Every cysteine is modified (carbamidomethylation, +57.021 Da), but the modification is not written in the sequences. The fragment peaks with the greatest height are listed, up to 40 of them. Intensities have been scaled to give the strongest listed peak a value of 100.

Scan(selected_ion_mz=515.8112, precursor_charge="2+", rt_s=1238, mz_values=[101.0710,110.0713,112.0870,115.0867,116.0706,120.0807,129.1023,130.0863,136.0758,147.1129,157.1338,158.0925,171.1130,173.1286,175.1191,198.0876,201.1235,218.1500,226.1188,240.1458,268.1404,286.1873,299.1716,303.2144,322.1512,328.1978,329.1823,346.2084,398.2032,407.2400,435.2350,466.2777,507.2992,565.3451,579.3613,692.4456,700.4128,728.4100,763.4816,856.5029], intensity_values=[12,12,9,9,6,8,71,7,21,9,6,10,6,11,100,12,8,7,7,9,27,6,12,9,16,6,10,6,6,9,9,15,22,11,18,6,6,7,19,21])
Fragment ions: 175.1191: y(1)+, 303.2144: y(2)+, 466.2777: y(3)+, 579.3613: y(4)+, 692.4456: y(5)+, 763.4816: y(6)+, 268.1404: b(2)+, 565.3451: b(5)+, 728.4100: b(6)+, 856.5029: b(7)+, 158.0925: y(1)-NH3+, 286.1873: y(2)-NH3+, 322.1512: b(3)-NH3+, 435.2350: b(4)-NH3+, 240.1458: a(2)+, 700.4128: a(6)+, 507.2992: precursor-NH3++, 101.0710: Imm-Q, 112.0870: Imm-R-NH3, 136.0758: Imm-Y
Candidate peptides: {"(pyro)-QRAILYKR": "high"}
Calculated monoisotopic mass: 1029.6083 Da; Error: -0.5 ppm; Share of listed intensity explained: 61%; Bonds covered: 6 of 7; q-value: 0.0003

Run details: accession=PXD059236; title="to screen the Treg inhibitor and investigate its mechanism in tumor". Organism(s): Homo sapiens. Experimental condition: strain: HEK293T expressing RUNX1-Clu-Myc; genotype: overexpression of RUNX1-Clu-Myc; treatment: MG132 then Lanatoside C; dose: MG132 5 µM; time: MG132 1 h, then Lanatoside C 6 h. Proteins were digested with trypsin. Spectra were recorded on Orbitrap Fusion Lumos using HCD fragmentation.